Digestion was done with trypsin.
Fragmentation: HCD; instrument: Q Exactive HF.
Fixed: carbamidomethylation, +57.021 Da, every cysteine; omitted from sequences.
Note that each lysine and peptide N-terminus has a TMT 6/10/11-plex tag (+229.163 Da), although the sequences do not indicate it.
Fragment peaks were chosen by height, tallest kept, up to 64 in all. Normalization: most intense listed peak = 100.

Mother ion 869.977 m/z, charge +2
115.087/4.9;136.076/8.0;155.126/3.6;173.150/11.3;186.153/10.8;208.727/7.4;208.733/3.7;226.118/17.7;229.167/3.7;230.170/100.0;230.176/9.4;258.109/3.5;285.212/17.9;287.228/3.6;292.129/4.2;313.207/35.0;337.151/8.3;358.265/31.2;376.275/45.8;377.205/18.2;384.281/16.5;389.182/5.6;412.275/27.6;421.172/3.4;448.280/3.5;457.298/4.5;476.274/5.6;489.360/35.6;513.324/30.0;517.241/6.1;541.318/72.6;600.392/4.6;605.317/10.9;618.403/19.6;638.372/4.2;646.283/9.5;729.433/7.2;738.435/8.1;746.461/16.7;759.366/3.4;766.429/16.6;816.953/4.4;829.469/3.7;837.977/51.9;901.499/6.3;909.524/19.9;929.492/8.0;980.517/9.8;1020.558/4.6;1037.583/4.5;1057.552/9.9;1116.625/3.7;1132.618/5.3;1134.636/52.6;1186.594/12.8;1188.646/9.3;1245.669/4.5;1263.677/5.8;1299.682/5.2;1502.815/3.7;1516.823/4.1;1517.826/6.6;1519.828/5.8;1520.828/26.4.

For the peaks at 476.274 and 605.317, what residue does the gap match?
Gap of 129.043 observed, consistent with residue mass 129.043 for glutamate (E).

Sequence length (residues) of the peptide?
Residue count: 10.

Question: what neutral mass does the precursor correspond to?
M = (m/z − 1.00728) × 2 = 1737.939 Da.

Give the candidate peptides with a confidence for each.
M(+15.99)VEPQYQELK
Confidence in the match: secure, 99%

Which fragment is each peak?
230.170 intact tag, 541.318 b3-64, 1134.636 y7, 837.977 p-64^2, 376.275 y1, 489.360 y2, 358.265 y1-18, 412.275 b2-64, 909.524 y5, 618.403 y3, 377.205 b1, 746.461 y4, 766.429 b5-64, 1186.594 b8-64, 605.317 b3, 1057.552 b7-64, 646.283 int(PQYQE), 136.076 imm(Y), 929.492 b6-64, 729.433 y4-17, 517.241 int(PQYQ), 1263.677 y8, 476.274 b2, 389.182 int(PQY), 1299.682 b9-64, 600.392 y3-18, 1020.558 y6-17, 1037.583 y6, 1245.669 y8-18, 638.372 b4-64, 1116.625 y7-18, 448.280 a2, 421.172 int(YQE), 759.366 int(PQYQEL)

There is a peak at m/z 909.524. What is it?
The signal at m/z 909.524 is annotated y5: the last 5 residues (YQELK), charge 1+.

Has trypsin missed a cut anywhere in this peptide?
No site was missed.